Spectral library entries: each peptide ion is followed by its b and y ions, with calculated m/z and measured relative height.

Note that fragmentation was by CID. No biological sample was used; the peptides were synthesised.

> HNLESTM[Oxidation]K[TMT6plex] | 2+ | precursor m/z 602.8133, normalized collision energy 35
247.622 30 b(4)++
252.109 709 b(2)
365.193 220 b(3)
376.276 400 y(1)
415.179 30 b(7)++
420.720 40 y(5)++
477.262 160 y(6)++
494.236 669 b(4)
523.311 290 y(2)
534.284 210 y(7)++
581.268 350 b(5)
624.359 260 y(3)
682.315 60 b(6)
711.391 939 y(4)
829.351 110 b(7)
840.433 959 y(5)
953.518 999 y(6)
1067.560 360 y(7)

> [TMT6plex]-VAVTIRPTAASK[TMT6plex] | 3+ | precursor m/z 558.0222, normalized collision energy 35
188.642 27 y(1)++
329.239 186 b(1)
353.718 13 y(5)++
376.276 93 y(1)
400.276 146 b(2)
402.245 120 y(6)++
435.292 773 b(6)++
463.308 226 y(2)
480.295 53 y(7)++
499.344 146 b(3)
534.345 253 y(3)
536.837 107 y(8)++
569.861 27 b(9)++
587.361 146 y(9)++
600.392 226 b(4)
605.382 240 y(4)
636.896 213 y(10)++
648.896 67 b(11)++
672.414 999 y(11)++
706.430 40 y(5)
713.476 120 b(5)
803.482 706 y(6)
869.577 40 b(6)

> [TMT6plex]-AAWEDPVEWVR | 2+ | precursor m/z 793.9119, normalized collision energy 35
301.207 120 b(1)
372.244 90 b(2)
460.267 110 y(3)
515.254 30 y(8)++
558.324 90 b(3)
589.309 30 y(4)
643.812 40 y(10)++
687.366 150 b(4)
688.378 50 y(5)
802.393 999 b(5)
899.446 20 b(6)
900.457 70 y(7)
998.514 50 b(7)
1029.500 90 y(8)
1127.557 150 b(8)
1215.579 60 y(9)
1286.616 80 y(10)
1313.636 20 b(9)
1412.705 60 b(10)

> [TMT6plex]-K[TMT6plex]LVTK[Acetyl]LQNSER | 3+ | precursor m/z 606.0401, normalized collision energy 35
175.119 70 y(1)
294.218 420 b(1)++
304.162 30 y(2)
350.760 779 b(2)++
373.693 20 y(6)++
391.194 60 y(3)
400.294 939 b(3)++
450.818 230 b(4)++
458.746 20 y(7)++
505.237 210 y(4)
509.270 30 y(8)++
535.871 999 b(5)++
558.804 20 y(9)++
587.428 120 b(1)
592.413 480 b(6)++
615.346 70 y(10)++
633.295 250 y(5)
656.442 549 b(7)++
700.512 80 b(2)
713.463 390 b(8)++
746.379 310 y(6)
756.979 220 b(9)++
799.581 150 b(3)
821.501 619 b(10)++
900.628 70 b(4)
916.485 150 y(7)
1017.532 420 y(8)
1070.734 40 b(5)
1116.601 90 y(9)
1183.818 30 b(6)
1229.685 60 y(10)

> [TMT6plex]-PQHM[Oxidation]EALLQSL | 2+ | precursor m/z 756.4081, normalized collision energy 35
347.193 50 y(3)
434.713 30 b(5)++
455.282 30 b(2)
460.277 30 y(4)
470.231 260 b(6)++
526.773 599 b(7)++
529.271 20 y(9)++
573.361 20 y(5)
583.315 420 b(8)++
592.340 120 b(3)
593.300 20 y(10)++
644.398 50 y(6)
647.345 999 b(9)++
690.861 500 b(10)++
739.376 120 b(4)
868.418 40 b(5)
920.476 10 y(8)
939.456 80 b(6)
1052.540 200 b(7)
1057.535 20 y(9)
1165.624 250 b(8)
1185.593 10 y(10)

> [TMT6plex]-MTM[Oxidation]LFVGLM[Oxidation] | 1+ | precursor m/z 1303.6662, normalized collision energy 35
462.258 50 b(2)
609.294 80 b(3)
722.378 180 b(4)
869.446 549 b(5)
943.463 20 y(8)
968.515 989 b(6)
1025.536 370 b(7)
1138.620 999 b(8)

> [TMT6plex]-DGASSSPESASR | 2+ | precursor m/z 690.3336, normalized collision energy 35
262.151 20 y(2)
333.188 20 y(3)
345.197 659 b(1)
367.177 20 y(7)++
402.219 150 b(2)
420.220 509 y(4)
454.209 20 y(9)++
473.256 170 b(3)
549.263 10 y(5)
560.288 160 b(4)
646.315 210 y(6)
647.320 230 b(5)
733.348 130 y(7)
734.352 500 b(6)
820.380 130 y(8)
831.405 10 b(7)
907.412 230 y(9)
960.447 509 b(8)
978.449 80 y(10)
1035.470 999 y(11)
1047.479 80 b(9)
1118.516 90 b(10)
1205.548 120 b(11)

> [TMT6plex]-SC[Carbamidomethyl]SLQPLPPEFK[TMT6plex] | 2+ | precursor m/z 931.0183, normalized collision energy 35
317.202 10 b(1)
376.276 60 y(1)
477.233 30 b(2)
523.344 110 y(2)
564.265 90 b(3)
649.390 70 y(9)++
652.387 50 y(3)
677.349 160 b(4)
749.440 110 y(4)
772.921 30 y(11)++
805.408 649 b(5)
846.492 999 y(5)
902.460 80 b(6)
959.576 30 y(6)
1015.544 420 b(7)
1056.629 420 y(7)
1184.688 20 y(8)
1297.772 10 y(9)
1338.693 30 b(10)
1384.804 10 y(10)
1485.761 20 b(11)

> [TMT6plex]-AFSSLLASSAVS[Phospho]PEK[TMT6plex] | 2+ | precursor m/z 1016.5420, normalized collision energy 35
301.207 30 b(1)
376.276 999 y(1)
448.276 70 b(2)
505.318 140 y(2)
513.757 30 y(7)++
535.308 90 b(3)
557.273 40 y(8)++
592.792 100 y(9)++
602.371 979 y(3)
622.340 140 b(4)
649.334 70 y(10)++
705.876 100 y(11)++
735.424 440 b(5)
749.392 120 y(12)++
769.369 160 y(4)
848.508 609 b(6)
866.442 100 y(14)++
868.438 310 y(5)
919.545 759 b(7)
939.475 519 y(6)
1006.577 200 b(8)
1026.507 90 y(7)
1093.609 250 b(9)
1113.539 170 y(8)
1164.646 240 b(10)
1184.576 120 y(9)
1263.715 370 b(11)
1297.660 170 y(10)
1410.744 40 y(11)
1430.713 80 b(12)
1497.776 50 y(12)
1527.766 70 b(13)
1584.808 70 y(13)
1656.808 320 b(14)
1731.877 30 y(14)

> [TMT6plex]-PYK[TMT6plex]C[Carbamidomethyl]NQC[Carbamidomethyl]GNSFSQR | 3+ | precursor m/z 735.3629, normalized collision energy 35
303.178 42 y(2)
390.210 83 y(3)
424.276 83 b(3)++
490.286 166 b(2)
504.291 250 b(4)++
537.278 83 y(4)
542.235 42 y(9)++
561.312 500 b(5)++
624.310 291 y(5)
625.342 583 b(6)++
679.272 125 y(11)++
705.357 791 b(7)++
790.889 250 b(9)++
795.374 333 y(7)
834.405 500 b(10)++
847.544 83 b(3)
857.901 250 y(12)++
907.940 250 b(11)++
939.433 250 y(13)++
951.456 416 b(12)++
955.405 333 y(8)
1007.575 250 b(4)
1015.485 999 b(13)++
1083.464 125 y(9)
1121.618 42 b(5)
1197.507 125 y(10)
1357.537 83 y(11)

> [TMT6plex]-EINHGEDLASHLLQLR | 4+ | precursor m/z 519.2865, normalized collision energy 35
175.119 60 y(1)
288.203 50 y(2)
313.191 40 y(8)+++
321.719 20 y(5)++
359.213 80 b(1)
362.203 290 b(4)++
389.228 40 y(10)+++
390.248 360 y(6)++
416.262 310 y(3)
433.764 140 y(7)++
451.249 669 y(12)+++
455.235 220 b(6)++
469.283 729 y(8)++
472.297 759 b(2)
478.239 699 b(11)+++
496.935 290 y(13)+++
512.748 200 b(7)++
525.825 170 y(9)++
529.346 999 y(4)
534.950 30 y(14)+++
553.628 90 b(13)+++
569.291 300 b(8)++
572.644 90 y(15)+++
583.338 270 y(10)++
586.340 749 b(3)
596.314 120 b(14)+++
604.809 370 b(9)++
634.009 180 b(15)+++
642.430 679 y(5)
647.859 480 y(11)++
676.370 909 y(12)++
716.855 220 b(11)++
723.399 30 b(4)
744.900 20 y(13)++
773.397 20 b(12)++
779.489 70 y(6)
780.420 30 b(5)
866.521 50 y(7)
893.968 10 b(14)++
937.558 40 y(8)

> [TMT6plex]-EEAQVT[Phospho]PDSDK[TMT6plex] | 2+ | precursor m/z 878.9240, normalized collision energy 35
359.213 40 b(1)
376.276 270 y(1)
488.255 90 b(2)
491.303 30 y(2)
559.292 60 b(3)
578.335 360 y(3)
599.781 10 y(8)++
635.300 10 y(9)++
687.351 160 b(4)
693.362 20 y(4)
786.419 170 b(5)
790.414 999 y(5)
971.428 40 y(6)
1070.497 40 y(7)
1179.513 190 b(8)
1269.593 30 y(9)
1381.572 110 b(10)

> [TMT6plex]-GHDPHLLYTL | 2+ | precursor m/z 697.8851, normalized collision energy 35
387.198 50 b(5)++
396.213 10 y(3)
424.251 10 b(2)
443.740 100 b(6)++
486.263 30 y(8)++
500.282 300 b(7)++
539.278 999 b(3)
581.814 200 b(8)++
622.381 20 y(5)
632.338 200 b(9)++
773.389 40 b(5)
856.493 509 y(7)
886.473 60 b(6)
999.557 30 b(7)

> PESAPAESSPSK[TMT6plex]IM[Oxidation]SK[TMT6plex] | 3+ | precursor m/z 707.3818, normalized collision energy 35
227.103 30 b(2)
314.135 40 b(3)
376.276 20 y(1)
385.172 70 b(4)
463.308 20 y(2)
482.225 10 b(5)
540.846 10 y(5)++
584.362 10 y(6)++
610.343 30 y(3)
632.889 130 y(7)++
676.405 110 y(8)++
682.304 40 b(7)
699.359 10 b(12)++
719.921 120 y(9)++
723.427 20 y(4)
755.901 20 b(13)++
769.336 10 b(8)
784.442 70 y(10)++
819.960 60 y(11)++
856.368 20 b(9)
868.487 999 y(12)++
872.935 20 b(15)++
904.005 40 y(13)++
947.521 240 y(14)++
1012.043 20 y(15)++